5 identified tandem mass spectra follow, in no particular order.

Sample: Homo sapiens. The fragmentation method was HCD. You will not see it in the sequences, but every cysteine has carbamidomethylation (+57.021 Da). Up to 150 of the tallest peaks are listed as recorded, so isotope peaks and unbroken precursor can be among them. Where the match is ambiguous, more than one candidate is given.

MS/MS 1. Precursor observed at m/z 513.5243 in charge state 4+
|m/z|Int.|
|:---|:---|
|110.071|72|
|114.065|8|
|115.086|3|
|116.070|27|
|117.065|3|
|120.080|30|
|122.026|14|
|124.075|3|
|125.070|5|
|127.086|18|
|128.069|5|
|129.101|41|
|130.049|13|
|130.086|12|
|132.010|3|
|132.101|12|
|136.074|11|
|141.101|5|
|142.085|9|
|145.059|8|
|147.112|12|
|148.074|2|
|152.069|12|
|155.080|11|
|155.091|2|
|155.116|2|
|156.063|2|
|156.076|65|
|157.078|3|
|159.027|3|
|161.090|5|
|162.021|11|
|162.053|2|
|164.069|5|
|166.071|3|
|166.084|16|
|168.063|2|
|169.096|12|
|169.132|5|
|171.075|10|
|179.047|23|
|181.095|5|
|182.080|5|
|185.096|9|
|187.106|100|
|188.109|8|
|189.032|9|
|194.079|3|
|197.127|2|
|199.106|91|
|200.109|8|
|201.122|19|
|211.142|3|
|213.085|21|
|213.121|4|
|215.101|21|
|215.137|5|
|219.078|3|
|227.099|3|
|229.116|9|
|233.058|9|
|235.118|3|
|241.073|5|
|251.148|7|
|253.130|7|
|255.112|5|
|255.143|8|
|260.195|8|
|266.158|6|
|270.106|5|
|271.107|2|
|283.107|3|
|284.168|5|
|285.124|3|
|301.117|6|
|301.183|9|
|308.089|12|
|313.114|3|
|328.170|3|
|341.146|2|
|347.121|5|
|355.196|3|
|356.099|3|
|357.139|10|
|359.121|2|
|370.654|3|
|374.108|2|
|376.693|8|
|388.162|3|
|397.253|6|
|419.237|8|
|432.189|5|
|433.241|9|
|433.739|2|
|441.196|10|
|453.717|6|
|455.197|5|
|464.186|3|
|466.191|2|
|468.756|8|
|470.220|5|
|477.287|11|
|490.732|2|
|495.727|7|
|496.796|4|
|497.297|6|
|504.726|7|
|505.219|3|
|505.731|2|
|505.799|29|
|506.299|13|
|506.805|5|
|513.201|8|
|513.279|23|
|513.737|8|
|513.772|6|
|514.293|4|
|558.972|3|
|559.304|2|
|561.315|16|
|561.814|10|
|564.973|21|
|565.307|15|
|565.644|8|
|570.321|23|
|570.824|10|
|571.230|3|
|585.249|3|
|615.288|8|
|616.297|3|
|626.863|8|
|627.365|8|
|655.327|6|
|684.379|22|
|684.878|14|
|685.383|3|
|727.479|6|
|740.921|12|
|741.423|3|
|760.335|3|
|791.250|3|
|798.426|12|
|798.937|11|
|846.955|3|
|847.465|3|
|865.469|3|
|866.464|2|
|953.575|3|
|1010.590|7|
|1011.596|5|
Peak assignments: y1-H2O = 129.101 | y1-NH3 = 130.086 | y1 = 147.112 | a2 = 187.106 | a2 isotope = 188.109 | b2 = 215.101 | int GPD = 270.106 | int GPD isotope = 271.107 | y3 = 301.183 | b4-H2O = 341.146 | int SGPD = 357.139 | int PDID = 441.196 | y9++ = 477.287 | y10-H2O++ = 496.796 | y10++ = 505.799 | y10++ isotope = 506.299 | y10++ 2nd isotope = 506.805 | y11-H2O++ = 561.315 | y11-H2O++ isotope = 561.814 | y16+++ = 564.973 | y16+++ isotope = 565.307 | y16+++ 2nd isotope = 565.644 | y11++ = 570.321 | y11++ isotope = 570.824 | b6 = 571.230 | y12++ = 626.863 | y12++ isotope = 627.365 | y13++ = 684.379 | y13++ isotope = 684.878 | y13++ 2nd isotope = 685.383 | y7 = 727.479 | y14++ = 740.921 | y14++ isotope = 741.423 | y15++ = 798.426 | y16++ = 846.955 | y9 = 953.575 | y10 = 1010.590 | y10 isotope = 1011.596
Top hit: DVSGPDIDIEGPEGKLKGPK, probability 99%
Modifications: none; Elemental formula: C89H147N23O32; Calculated mass: 2050.0582 Da; Error: +4.8 ppm; Source protein: Neuroblast differentiation-associated protein AHNAK (AHNAK, Q09666)

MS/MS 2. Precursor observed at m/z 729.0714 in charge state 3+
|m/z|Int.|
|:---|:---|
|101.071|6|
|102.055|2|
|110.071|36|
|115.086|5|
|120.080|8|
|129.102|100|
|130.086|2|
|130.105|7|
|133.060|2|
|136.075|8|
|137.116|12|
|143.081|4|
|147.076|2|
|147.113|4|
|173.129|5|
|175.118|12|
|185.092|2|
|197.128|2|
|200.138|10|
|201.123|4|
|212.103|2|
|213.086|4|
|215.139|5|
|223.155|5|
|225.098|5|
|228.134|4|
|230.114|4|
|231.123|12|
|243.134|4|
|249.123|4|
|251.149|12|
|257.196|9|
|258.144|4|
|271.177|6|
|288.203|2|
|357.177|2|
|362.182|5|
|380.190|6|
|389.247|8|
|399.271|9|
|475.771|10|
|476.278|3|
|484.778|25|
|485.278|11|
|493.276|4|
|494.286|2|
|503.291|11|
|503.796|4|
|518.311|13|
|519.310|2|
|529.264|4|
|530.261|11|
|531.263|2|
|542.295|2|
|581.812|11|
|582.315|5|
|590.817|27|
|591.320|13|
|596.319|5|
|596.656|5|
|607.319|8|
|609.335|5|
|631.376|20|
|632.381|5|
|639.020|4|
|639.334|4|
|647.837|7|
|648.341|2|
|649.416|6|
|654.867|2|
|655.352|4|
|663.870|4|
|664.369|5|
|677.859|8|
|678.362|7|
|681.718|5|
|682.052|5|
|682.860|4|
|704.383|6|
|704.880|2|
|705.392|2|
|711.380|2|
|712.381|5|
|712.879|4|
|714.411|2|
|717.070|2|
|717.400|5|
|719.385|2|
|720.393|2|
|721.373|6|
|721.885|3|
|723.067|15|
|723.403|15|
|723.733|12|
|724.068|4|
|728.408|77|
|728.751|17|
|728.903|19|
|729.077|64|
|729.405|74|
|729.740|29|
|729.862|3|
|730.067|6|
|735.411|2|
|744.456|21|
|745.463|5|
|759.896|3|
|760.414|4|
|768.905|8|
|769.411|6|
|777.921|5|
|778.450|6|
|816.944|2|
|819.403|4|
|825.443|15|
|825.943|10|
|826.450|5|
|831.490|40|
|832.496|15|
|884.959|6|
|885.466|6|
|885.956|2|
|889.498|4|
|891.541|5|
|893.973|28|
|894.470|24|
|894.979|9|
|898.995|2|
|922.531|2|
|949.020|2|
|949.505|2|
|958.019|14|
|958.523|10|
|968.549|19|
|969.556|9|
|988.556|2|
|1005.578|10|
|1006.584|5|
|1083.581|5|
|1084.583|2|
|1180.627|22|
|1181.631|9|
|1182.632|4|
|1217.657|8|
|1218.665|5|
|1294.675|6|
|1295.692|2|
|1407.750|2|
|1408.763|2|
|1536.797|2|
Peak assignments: E immonium = 102.055 | H immonium = 110.071 | a2 = 115.086 | b2 = 143.081 | int SI-CO = 173.129 | y1 = 175.118 | int PD-CO = 185.092 | int TL-H2O = 197.128 | b4++ = 200.138 | int SI = 201.123 | int NP = 212.103 | int PD = 213.086 | int TL = 215.139 | int HL-CO = 223.155 | int HS = 225.098 | int IN = 228.134 | int LE = 243.134 | int HL = 251.149 | int KK = 257.196 | b3 = 271.177 | y2 = 288.203 | int EIN = 357.177 | int HLE-H2O = 362.182 | int HLE = 380.190 | y3 = 389.247 | b4 = 399.271 | y8-H2O++ = 475.771 | y8++ = 484.778 | y8++ isotope = 485.278 | int HLEI = 493.276 | b9-H2O++ = 494.286 | b9++ = 503.291 | b9++ isotope = 503.796 | b5-H2O = 518.311 | b5-H2O isotope = 519.310 | y9++ = 542.295 | y10-H2O++ = 581.812 | y10-H2O++ isotope = 582.315 | y10++ = 590.817 | y10++ isotope = 591.320 | b11++ = 609.335 | y5 = 631.376 | y5 isotope = 632.381 | y16+++ = 639.020 | y11-NH3++ = 639.334 | y11++ = 647.837 | y11++ isotope = 648.341 | b6 = 649.416 | b12++ = 677.859 | b12++ isotope = 678.362 | y17+++ = 681.718 | y17+++ isotope = 682.052 | y12++ = 704.383 | y12++ isotope = 704.880 | y18+++ = 705.392 | b13-H2O++ = 712.381 | b13-H2O++ isotope = 712.879 | b13++ = 721.373 | prec-H2O+++ = 723.067 | prec-H2O+++ isotope = 723.403 | prec-H2O+++ 2nd isotope = 723.733 | prec-H2O+++ 3rd isotope = 724.068 | prec+++ = 729.077 | prec+++ isotope = 729.405 | prec+++ 2nd isotope = 729.740 | y6 = 744.456 | y6 isotope = 745.463 | y13-H2O++ = 759.896 | y13++ = 768.905 | y13++ isotope = 769.411 | b14++ = 777.921 | b7 = 778.450 | y14-NH3++ = 816.944 | y14++ = 825.443 | y14++ isotope = 825.943 | y14++ 2nd isotope = 826.450 | y7 = 831.490 | y7 isotope = 832.496 | y15-H2O++ = 884.959 | y15-H2O++ isotope = 885.466 | b8 = 891.541 | y15++ = 893.973 | y15++ isotope = 894.470 | y15++ 2nd isotope = 894.979 | b16++ = 898.995 | y16-H2O++ = 949.020 | b17++ = 949.505 | y16++ = 958.019 | y16++ isotope = 958.523 | y8 = 968.549 | y8 isotope = 969.556 | b9-NH3 = 988.556 | b9 = 1005.578 | b9 isotope = 1006.584 | y9 = 1083.581 | y9 isotope = 1084.583 | y10 = 1180.627 | y10 isotope = 1181.631 | y10 2nd isotope = 1182.632 | b11 = 1217.657 | b11 isotope = 1218.665 | y11 = 1294.675 | y12 = 1407.750 | y12 isotope = 1408.763 | y13 = 1536.797
Top hit: AAKKHLEINPDHSIIETLR, probability 99%
Modifications: none; Elemental formula: C96H161N29O29; Calculated mass: 2184.2015 Da; Error: -4.2 ppm; Source protein: Heat shock protein HSP 90-alpha (HSP90AA1, P07900)

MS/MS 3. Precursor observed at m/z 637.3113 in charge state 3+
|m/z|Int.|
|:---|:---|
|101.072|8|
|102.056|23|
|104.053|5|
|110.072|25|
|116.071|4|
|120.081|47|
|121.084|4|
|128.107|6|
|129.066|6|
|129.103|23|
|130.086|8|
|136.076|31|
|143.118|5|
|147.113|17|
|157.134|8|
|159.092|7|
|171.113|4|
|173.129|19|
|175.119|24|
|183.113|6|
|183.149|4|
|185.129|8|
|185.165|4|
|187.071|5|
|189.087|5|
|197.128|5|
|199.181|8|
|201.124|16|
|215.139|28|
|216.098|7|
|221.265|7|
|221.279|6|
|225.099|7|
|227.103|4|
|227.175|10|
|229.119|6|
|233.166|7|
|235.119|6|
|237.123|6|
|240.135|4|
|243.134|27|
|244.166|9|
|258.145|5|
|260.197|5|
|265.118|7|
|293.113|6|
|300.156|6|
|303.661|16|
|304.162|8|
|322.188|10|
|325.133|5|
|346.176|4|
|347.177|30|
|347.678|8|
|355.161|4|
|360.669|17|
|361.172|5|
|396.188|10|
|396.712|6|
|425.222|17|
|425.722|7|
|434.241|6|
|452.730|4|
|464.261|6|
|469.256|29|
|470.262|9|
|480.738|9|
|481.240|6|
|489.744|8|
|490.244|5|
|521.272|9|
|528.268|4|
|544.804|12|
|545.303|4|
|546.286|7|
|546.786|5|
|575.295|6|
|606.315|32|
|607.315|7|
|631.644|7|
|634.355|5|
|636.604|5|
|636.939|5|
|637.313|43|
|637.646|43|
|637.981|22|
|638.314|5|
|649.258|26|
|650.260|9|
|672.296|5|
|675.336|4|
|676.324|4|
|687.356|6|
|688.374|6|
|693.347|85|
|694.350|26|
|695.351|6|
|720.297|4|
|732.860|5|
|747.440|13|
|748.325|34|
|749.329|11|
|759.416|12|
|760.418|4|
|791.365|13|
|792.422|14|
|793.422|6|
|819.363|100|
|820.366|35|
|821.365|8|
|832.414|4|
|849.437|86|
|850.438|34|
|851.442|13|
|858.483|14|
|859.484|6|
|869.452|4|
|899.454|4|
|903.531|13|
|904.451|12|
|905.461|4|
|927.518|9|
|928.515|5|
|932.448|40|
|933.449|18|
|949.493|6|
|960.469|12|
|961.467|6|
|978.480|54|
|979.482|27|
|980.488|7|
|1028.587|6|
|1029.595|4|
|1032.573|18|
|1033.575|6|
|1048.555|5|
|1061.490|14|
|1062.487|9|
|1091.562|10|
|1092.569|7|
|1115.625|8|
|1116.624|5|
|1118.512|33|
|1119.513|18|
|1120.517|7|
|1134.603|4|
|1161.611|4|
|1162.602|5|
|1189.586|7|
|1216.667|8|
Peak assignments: E immonium = 102.056 | H immonium = 110.072 | F immonium = 120.081 | F immonium isotope = 121.084 | int VA-CO = 143.118 | int AL-CO = 157.134 | int VA = 171.113 | y1 = 175.119 | int AL = 185.129 | int EG = 187.071 | int LE-CO = 215.139 | int SH = 225.099 | int LE = 243.134 | int LEG = 300.156 | y4++ = 303.661 | y4++ isotope = 304.162 | y2 = 322.188 | b5++ = 325.133 | y5++ = 347.177 | y5++ isotope = 347.678 | y6++ = 396.712 | y7++ = 425.222 | y7++ isotope = 425.722 | y3 = 469.256 | y3 isotope = 470.262 | y8-H2O++ = 480.738 | y8-H2O++ isotope = 481.240 | y8++ = 489.744 | y8++ isotope = 490.244 | y9++ = 546.286 | y9++ isotope = 546.786 | y4 = 606.315 | y4 isotope = 607.315 | prec+++ = 637.313 | prec+++ isotope = 637.646 | prec+++ 2nd isotope = 637.981 | prec+++ 3rd isotope = 638.314 | b5 = 649.258 | b5 isotope = 650.260 | y5-H2O = 675.336 | y5-NH3 = 676.324 | y5 = 693.347 | y5 isotope = 694.350 | y5 2nd isotope = 695.351 | b6 = 748.325 | b6 isotope = 749.329 | a7 = 791.365 | y6 = 792.422 | y6 isotope = 793.422 | b7 = 819.363 | b7 isotope = 820.366 | b7 2nd isotope = 821.365 | y7-NH3 = 832.414 | y7 = 849.437 | y7 isotope = 850.438 | y7 2nd isotope = 851.442 | a8 = 904.451 | a8 isotope = 905.461 | b8 = 932.448 | b8 isotope = 933.449 | y8-H2O = 960.469 | y8-H2O isotope = 961.467 | y8 = 978.480 | y8 isotope = 979.482 | y8 2nd isotope = 980.488 | b9 = 1061.490 | b9 isotope = 1062.487 | y9 = 1091.562 | y9 isotope = 1092.569 | b10 = 1118.512 | b10 isotope = 1119.513 | b10 2nd isotope = 1120.517 | y10 = 1162.602
Top hit: FDRDDVALEGVSHFFR, probability 99%
Modifications: none; Elemental formula: C86H124N24O26; Calculated mass: 1908.9119 Da; Error: +0.1 ppm; Source protein: Ferritin light chain (FTL, P02792)

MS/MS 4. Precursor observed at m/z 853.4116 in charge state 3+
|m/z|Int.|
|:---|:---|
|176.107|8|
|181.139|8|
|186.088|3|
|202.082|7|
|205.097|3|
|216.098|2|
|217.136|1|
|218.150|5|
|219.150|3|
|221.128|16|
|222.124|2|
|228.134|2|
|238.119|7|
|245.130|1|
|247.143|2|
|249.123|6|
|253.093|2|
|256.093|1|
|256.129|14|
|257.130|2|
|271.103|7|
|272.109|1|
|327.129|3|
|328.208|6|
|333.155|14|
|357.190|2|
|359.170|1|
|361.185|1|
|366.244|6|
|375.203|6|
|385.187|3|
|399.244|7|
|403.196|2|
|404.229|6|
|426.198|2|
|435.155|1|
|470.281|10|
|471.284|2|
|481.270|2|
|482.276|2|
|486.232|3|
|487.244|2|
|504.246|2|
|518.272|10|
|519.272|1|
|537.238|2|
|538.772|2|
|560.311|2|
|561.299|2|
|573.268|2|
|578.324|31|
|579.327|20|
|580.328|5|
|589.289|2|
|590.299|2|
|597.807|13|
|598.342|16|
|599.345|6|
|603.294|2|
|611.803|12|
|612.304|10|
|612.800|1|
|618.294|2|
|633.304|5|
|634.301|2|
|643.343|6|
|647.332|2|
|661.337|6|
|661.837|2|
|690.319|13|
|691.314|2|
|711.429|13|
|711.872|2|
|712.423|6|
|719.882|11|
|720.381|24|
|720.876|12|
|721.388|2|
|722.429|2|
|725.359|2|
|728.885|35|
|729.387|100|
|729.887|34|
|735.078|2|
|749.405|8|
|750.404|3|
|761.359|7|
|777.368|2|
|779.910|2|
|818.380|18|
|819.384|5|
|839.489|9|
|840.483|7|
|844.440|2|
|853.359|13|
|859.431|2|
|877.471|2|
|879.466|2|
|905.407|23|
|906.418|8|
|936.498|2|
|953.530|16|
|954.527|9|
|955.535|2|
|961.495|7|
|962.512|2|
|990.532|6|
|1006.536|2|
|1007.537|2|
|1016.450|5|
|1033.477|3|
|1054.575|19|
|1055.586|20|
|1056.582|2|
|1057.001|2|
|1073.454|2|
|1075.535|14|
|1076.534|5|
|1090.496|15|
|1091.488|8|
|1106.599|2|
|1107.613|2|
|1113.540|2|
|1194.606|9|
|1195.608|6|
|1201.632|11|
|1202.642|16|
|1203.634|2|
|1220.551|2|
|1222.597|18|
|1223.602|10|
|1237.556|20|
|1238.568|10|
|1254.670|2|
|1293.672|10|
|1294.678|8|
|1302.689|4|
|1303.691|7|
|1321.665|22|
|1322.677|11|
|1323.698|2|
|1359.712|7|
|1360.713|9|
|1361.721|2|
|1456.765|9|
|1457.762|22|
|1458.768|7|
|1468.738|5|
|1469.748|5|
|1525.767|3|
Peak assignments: int GAG = 186.088 | b2 = 205.097 | int SGA = 216.098 | y2 = 218.150 | int PDN = 327.129 | b3 = 333.155 | int NFV = 361.185 | b6++ = 375.203 | y3 = 404.229 | y4 = 518.272 | y4 isotope = 519.272 | y11-NH3++ = 537.238 | int PDNFV = 573.268 | b10-NH3++ = 603.294 | b10++ = 611.803 | b10++ isotope = 612.304 | b10++ 2nd isotope = 612.800 | y5 = 633.304 | y5 isotope = 634.301 | b11++ = 661.337 | b11++ isotope = 661.837 | y6 = 690.319 | b6 = 749.405 | b6 isotope = 750.404 | y7 = 761.359 | y8 = 818.380 | y8 isotope = 819.384 | y9 = 905.407 | y9 isotope = 906.418 | b8 = 961.495 | y10-NH3 = 1016.450 | y10 = 1033.477 | y19++ = 1057.001 | y11-NH3 = 1073.454 | b9 = 1075.535 | b9 isotope = 1076.534 | y11 = 1090.496 | y20++ = 1113.540 | a10 = 1194.606 | a10 isotope = 1195.608 | y12-NH3 = 1220.551 | b10 = 1222.597 | b10 isotope = 1223.602 | y12 = 1237.556 | y12 isotope = 1238.568 | a11 = 1293.672 | a11 isotope = 1294.678 | b11 = 1321.665 | b11 isotope = 1322.677 | b12 = 1468.738 | b12 isotope = 1469.748 | b13 = 1525.767
Top hit: FGQIFRPDNFVFGQSGAGN[Deamidated]NWAK, probability 95%
Modifications: deamidation on N19; Elemental formula: C118H164N32O33; Calculated mass: 2557.2139 Da; Error: -0.3 ppm

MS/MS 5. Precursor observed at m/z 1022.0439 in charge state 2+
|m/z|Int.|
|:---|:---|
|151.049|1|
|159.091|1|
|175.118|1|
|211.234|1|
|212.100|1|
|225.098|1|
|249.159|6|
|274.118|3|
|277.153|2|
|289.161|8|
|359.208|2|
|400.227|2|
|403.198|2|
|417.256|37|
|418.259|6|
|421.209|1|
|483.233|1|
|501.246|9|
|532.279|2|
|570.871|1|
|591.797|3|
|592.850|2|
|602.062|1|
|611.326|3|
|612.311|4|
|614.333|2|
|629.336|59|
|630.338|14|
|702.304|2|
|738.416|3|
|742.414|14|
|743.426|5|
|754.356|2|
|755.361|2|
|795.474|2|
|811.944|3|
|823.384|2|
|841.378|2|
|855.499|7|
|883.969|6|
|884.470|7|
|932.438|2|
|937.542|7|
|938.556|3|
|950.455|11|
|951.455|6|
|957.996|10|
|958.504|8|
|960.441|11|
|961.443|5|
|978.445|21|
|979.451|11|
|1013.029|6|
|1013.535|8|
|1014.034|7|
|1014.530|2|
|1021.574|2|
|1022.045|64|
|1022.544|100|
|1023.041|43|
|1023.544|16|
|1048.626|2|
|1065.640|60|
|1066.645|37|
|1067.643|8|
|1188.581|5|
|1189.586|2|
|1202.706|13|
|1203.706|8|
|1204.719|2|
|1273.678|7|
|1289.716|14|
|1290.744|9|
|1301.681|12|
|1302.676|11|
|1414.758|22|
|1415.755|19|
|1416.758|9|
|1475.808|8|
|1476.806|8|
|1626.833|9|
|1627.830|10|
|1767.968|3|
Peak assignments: W immonium = 159.091 | int SH = 225.098 | a2 = 249.159 | int WS = 274.118 | b2 = 277.153 | y3-NH3 = 400.227 | b4-H2O = 403.198 | y3 = 417.256 | y3 isotope = 418.259 | b4 = 421.209 | int PDNR = 483.233 | y4 = 532.279 | y10-H2O++ = 592.850 | y5-H2O = 611.326 | y5-NH3 = 612.311 | y5 = 629.336 | y5 isotope = 630.338 | y12++ = 738.416 | y6 = 742.414 | b6 = 754.356 | y13++ = 811.944 | b7-H2O = 823.384 | b7 = 841.378 | y7 = 855.499 | y15++ = 883.969 | y15++ isotope = 884.470 | a8 = 950.455 | a8 isotope = 951.455 | b8-H2O = 960.441 | b8-H2O isotope = 961.443 | b8 = 978.445 | b8 isotope = 979.451 | prec-H2O++ = 1013.029 | prec-NH3++ = 1013.535 | prec-NH3++ isotope = 1014.034 | prec-NH3++ 2nd isotope = 1014.530 | prec++ = 1022.045 | prec++ isotope = 1022.544 | prec++ 2nd isotope = 1023.041 | prec++ 3rd isotope = 1023.544 | y9-NH3 = 1048.626 | y9 = 1065.640 | y9 isotope = 1066.645 | y9 2nd isotope = 1067.643 | b10 = 1188.581 | b10 isotope = 1189.586 | y10 = 1202.706 | y10 isotope = 1203.706 | y10 2nd isotope = 1204.719 | a11 = 1273.678 | y11 = 1289.716 | b11 = 1301.681 | b11 isotope = 1302.676 | b12 = 1414.758 | b12 isotope = 1415.755 | b12 2nd isotope = 1416.758 | y12 = 1475.808 | y12 isotope = 1476.806 | b14 = 1626.833 | b14 isotope = 1627.830
Top hit: YIGSFWSHPLLIPDNRK, probability 99%
Modifications: none; Elemental formula: C97H143N25O24; Calculated mass: 2042.0738 Da; Error: -0.3 ppm